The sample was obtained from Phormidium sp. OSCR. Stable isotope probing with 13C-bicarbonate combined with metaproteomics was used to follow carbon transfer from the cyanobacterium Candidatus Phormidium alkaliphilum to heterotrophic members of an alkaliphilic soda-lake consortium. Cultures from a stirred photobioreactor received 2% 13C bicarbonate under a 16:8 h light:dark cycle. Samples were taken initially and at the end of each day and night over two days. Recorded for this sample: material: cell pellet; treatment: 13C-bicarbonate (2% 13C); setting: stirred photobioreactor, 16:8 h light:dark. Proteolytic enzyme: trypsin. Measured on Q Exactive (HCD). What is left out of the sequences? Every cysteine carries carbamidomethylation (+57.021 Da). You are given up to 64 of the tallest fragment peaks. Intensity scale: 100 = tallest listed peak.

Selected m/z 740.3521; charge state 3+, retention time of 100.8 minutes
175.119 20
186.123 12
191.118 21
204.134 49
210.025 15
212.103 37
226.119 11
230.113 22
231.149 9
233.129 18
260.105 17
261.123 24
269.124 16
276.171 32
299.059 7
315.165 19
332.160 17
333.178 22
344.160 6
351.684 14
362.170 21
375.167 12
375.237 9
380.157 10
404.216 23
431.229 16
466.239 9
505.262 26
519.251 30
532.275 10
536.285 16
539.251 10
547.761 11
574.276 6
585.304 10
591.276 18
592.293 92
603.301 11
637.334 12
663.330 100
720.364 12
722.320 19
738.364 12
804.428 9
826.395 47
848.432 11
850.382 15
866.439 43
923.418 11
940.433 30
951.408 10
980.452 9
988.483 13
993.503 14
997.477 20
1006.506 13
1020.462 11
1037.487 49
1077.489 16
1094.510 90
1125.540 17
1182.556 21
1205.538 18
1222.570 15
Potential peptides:
#1 KFPYTTQMQGPNYASTAEGK | 99%
Mods: none | Monoisotopic mass: 2218.0365 Da | Bond coverage: 15 of 19 | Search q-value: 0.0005 | Observed mass: 2218.034 Da | Termini: one end was not made by the enzyme
Fragment assignments:
* 186.123 = y2-H2O
* 204.134 = y2
* 212.103 = internal PN
* 230.113 = internal TQ
* 233.129 = internal PY-CO
* 260.105 = internal QM
* 261.123 = internal PY
* 269.124 = internal GPN
* 276.171 = b2
* 315.165 = y3-H2O
* 333.178 = y3
* 344.160 = internal PYT-H2O
* 362.170 = internal PYT
* 375.167 = internal PNY
* 404.216 = y4
* 505.262 = y5
* 519.251 = y10²⁺
* 536.285 = b4
* 539.251 = y11-NH3²⁺
* 547.761 = y11²⁺
* 591.276 = internal PYTTQ
* 592.293 = y6
* 637.334 = b5
* 663.330 = y7
* 720.364 = b6-H2O
* 722.320 = internal PYTTQM
* 826.395 = y8
* 848.432 = b7-H2O
* 866.439 = b7
* 923.418 = y9-NH3
* 940.433 = y9
* 980.452 = b8-NH3
* 997.477 = b8
* 1020.462 = y10-NH3
* 1037.487 = y10
* 1077.489 = y11-NH3
* 1094.510 = y11
* 1125.540 = b9
* 1182.556 = b10
* 1205.538 = y12-NH3
* 1222.570 = y12